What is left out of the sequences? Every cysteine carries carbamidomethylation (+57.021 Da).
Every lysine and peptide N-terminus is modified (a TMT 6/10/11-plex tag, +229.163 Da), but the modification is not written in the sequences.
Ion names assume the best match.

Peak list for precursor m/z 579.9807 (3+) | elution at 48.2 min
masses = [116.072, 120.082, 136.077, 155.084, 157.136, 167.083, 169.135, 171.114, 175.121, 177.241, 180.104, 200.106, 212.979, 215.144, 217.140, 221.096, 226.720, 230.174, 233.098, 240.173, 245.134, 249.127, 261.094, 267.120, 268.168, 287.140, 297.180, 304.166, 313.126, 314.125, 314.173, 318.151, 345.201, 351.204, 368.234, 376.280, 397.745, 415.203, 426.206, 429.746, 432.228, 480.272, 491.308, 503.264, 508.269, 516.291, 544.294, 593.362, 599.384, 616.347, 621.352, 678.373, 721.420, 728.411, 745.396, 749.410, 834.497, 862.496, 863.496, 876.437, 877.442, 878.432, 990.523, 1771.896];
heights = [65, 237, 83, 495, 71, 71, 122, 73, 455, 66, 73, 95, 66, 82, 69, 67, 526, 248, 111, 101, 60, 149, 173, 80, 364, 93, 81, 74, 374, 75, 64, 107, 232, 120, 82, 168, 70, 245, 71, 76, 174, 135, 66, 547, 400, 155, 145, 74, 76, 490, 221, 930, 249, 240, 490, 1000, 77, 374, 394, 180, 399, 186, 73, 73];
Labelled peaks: 175.121 (y1 +R), 304.166 (y2 +E), 432.228 (y3 +Q), 503.264 (y4 +A), 616.347 (y5 +L), 745.396 (y6 +E), 876.437 (y7 +M), 345.201 (b1 +D), 508.269 (b2 +Y), 621.352 (b3 +I), 678.373 (b4 +G), 749.410 (b5 +A), 862.496 (b6 +L), 287.140 (y2-NH3), 415.203 (y3-NH3), 480.272 (a2), 593.362 (a3), 721.420 (a5), 834.497 (a6), 171.114 (int IG), 200.106 (int AQ), 217.140 (int LM-CO), 233.098 (int ME-CO), 245.134 (int LM), 261.094 (int ME), 314.173 (int ELA), 136.077 (imm Y), 230.174 (cleaved tag), 863.496 (b6 isotope)
Interpretation: DYIGALMELAQER [99%]
PTMs: only the fixed ones
Precursor neutral mass: 1736.920 Da

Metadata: Organism of origin: Arabidopsis thaliana. Conditions of this sample: material: whole seedlings. Protease used: trypsin. Acquisition details: instrument Q Exactive, fragmentation HCD.